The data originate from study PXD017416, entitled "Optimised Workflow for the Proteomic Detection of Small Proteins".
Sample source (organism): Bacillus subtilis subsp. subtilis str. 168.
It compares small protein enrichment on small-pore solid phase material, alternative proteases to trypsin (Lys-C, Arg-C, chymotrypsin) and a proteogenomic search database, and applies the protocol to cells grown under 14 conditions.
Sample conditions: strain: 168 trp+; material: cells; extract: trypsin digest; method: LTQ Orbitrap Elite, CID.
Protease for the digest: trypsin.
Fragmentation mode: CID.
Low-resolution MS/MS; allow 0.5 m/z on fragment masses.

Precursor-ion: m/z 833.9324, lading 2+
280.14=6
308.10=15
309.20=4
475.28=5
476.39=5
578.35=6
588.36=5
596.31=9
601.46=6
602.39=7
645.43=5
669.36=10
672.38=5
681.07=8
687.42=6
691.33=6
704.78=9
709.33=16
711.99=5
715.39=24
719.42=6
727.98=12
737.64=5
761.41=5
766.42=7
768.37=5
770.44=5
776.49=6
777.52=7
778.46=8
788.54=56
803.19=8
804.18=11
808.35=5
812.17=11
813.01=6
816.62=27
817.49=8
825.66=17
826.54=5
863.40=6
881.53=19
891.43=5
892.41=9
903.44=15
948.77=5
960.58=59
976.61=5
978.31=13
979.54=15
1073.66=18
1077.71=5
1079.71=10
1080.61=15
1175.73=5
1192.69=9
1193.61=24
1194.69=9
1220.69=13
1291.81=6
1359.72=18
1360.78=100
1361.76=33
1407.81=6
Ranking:
1. [Carbamidomethyl]-HLPAQDEQVFNAIK [long shot]
2. H[Carbamidomethyl]LPAQDEQVFNAIK [long shot]
Observed mass: 1665.850 Da
Peak assignments (first sequence):
280.14=6 (a2)
308.10=15 (b2)
309.20=4 (?)
475.28=5 (?)
476.39=5 (b4)
578.35=6 (?)
588.36=5 (?)
596.31=9 (y10^2)
601.46=6 (?)
602.39=7 (?)
645.43=5 (?)
669.36=10 (?)
672.38=5 (?)
681.07=8 (?)
687.42=6 (?)
691.33=6 (?)
704.78=9 (?)
709.33=16 (?)
711.99=5 (?)
715.39=24 (?)
719.42=6 (b6)
727.98=12 (y13-H2O^2)
737.64=5 (?)
761.41=5 (?)
766.42=7 (?)
768.37=5 (?)
770.44=5 (?)
776.49=6 (?)
777.52=7 (?)
778.46=8 (?)
788.54=56 (?)
803.19=8 (?)
804.18=11 (?)
808.35=5 (?)
812.17=11 (?)
813.01=6 (?)
816.62=27 (?)
817.49=8 (?)
825.66=17 (?)
826.54=5 (?)
863.40=6 (?)
881.53=19 (?)
891.43=5 (?)
892.41=9 (?)
903.44=15 (?)
948.77=5 (?)
960.58=59 (?)
976.61=5 (b8)
978.31=13 (?)
979.54=15 (?)
1073.66=18 (?)
1077.71=5 (?)
1079.71=10 (?)
1080.61=15 (?)
1175.73=5 (?)
1192.69=9 (?)
1193.61=24 (?)
1194.69=9 (?)
1220.69=13 (?)
1291.81=6 (?)
1359.72=18 (y12)
1360.78=100 (?)
1361.76=33 (?)
1407.81=6 (b12)